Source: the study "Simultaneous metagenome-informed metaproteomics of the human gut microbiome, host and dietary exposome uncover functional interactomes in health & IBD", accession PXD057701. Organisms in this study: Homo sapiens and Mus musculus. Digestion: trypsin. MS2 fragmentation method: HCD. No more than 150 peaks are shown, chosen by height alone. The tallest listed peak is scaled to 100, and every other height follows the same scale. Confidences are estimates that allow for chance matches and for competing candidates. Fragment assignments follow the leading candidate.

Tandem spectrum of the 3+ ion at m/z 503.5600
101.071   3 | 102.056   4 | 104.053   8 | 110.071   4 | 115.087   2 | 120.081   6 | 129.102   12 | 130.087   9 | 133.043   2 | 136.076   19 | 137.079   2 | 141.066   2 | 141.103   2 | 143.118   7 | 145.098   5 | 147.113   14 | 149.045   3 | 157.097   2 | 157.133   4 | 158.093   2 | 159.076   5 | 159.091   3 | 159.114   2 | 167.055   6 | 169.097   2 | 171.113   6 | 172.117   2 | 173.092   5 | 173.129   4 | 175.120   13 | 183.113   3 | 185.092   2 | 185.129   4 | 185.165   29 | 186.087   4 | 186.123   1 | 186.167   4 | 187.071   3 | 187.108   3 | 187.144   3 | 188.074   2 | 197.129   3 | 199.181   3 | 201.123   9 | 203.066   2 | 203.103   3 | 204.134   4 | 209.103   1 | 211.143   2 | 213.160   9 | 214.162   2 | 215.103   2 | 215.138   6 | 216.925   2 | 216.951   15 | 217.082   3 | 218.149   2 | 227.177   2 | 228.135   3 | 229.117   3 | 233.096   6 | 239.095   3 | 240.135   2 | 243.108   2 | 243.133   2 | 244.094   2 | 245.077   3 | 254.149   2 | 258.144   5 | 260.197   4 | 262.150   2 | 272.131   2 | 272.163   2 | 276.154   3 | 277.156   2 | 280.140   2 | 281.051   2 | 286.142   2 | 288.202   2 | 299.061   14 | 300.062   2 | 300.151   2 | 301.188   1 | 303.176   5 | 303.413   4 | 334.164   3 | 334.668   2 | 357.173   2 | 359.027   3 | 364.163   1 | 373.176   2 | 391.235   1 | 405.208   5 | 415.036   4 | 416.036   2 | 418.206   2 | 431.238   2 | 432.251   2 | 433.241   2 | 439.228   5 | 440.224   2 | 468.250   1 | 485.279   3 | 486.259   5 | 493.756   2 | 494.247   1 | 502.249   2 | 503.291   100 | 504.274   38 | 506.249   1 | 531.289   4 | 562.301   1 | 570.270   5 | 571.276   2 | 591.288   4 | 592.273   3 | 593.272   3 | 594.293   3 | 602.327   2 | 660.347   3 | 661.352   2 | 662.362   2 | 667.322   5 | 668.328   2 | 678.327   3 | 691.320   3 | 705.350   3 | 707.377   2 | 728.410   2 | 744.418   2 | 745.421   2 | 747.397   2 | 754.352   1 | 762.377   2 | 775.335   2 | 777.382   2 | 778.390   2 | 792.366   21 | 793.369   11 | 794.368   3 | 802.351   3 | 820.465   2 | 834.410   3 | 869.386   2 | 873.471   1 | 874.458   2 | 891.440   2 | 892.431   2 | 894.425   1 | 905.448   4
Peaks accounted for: 175.120 [y1 +R] | 439.228 [y3 +TY] | 570.270 [y4 +M] | 667.322 [y5 +P] | 334.164 [y5²⁺] | 754.352 [y6 +S] | 869.386 [y7 +D] | 173.092 [b2 +TA] | 158.093 [y1-NH3] | 145.098 [a2] | 104.053 [immonium M] | 110.071 [immonium H] | 133.043 [immonium C(cam)] | 136.076 [immonium Y] | 137.079 [immonium Y isotope] | 334.668 [y5²⁺ isotope] | 571.276 [y4 isotope] | 668.328 [y5 isotope]
Possible sequences:
  TAAHC[Carbamidomethyl]VDSPMTYR (70%)